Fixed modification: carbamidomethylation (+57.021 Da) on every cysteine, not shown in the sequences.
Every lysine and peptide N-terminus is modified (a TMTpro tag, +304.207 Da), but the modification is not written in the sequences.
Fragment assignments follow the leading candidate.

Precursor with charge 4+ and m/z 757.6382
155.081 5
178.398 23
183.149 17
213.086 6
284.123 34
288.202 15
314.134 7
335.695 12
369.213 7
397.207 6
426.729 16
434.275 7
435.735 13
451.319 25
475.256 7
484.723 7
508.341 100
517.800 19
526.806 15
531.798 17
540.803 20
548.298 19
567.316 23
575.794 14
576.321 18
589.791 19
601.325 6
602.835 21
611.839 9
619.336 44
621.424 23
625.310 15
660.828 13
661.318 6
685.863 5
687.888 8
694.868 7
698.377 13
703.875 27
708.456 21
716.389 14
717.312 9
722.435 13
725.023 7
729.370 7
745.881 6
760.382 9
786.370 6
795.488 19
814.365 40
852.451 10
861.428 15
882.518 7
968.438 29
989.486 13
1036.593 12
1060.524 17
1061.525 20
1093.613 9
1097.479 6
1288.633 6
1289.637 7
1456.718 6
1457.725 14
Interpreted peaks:
y1: 451.319
y2: 508.341
y3: 621.424
y4: 708.456
y5: 795.488
y6: 882.518
y8: 1036.593
y9: 1093.613
y12 2+: 703.875
b4: 717.312
b5: 814.365
b7: 968.438
y12-H2O 2+: 694.868
y13-H2O 2+: 760.382
b4-H3PO4: 619.336
b5-H3PO4: 716.389
a5: 786.370
PDT internal: 314.134
Candidates: {"GSS[Phospho]TPPGPIAALGMPDTGPGSSSLGK": "45%", "GSST[Phospho]PPGPIAALGMPDTGPGSSSLGK": "20%", "GS[Phospho]STPPGPIAALGMPDTGPGSSSLGK": "20%"}

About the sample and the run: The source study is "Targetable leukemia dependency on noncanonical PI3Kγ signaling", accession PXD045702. Organism(s): Homo sapiens. Conditions of this sample: extract: phosphopeptide enrichment (Fe-NTA). The digest was prepared with trypsin. Which instrument and fragmentation? Orbitrap Fusion Lumos and HCD.